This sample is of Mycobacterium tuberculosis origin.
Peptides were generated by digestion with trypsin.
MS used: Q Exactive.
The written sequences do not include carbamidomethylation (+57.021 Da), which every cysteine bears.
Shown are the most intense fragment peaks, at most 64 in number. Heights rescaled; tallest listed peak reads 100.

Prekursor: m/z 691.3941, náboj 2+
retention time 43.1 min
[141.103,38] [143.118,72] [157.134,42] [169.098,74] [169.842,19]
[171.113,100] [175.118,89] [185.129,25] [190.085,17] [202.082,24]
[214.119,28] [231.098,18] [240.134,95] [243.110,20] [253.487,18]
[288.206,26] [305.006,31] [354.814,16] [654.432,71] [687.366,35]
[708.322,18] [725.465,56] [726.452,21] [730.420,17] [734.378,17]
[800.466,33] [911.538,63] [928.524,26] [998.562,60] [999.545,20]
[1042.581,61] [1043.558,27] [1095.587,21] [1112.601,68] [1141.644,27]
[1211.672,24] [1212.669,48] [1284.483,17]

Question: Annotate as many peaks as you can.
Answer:
ion	m/z
int AP-CO	141.103
a2	143.118
int AP	169.098
b2	171.113
y1	175.118
int NS	202.082
int VN	214.119
y6	654.432
y7	725.465
y9	911.538
y10	998.562
y11-NH3	1095.587
y11	1112.601
y12	1211.672

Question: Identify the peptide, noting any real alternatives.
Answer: AVVNSGQ(deam)APVIVAR
Match confidence: fairly confident, 95%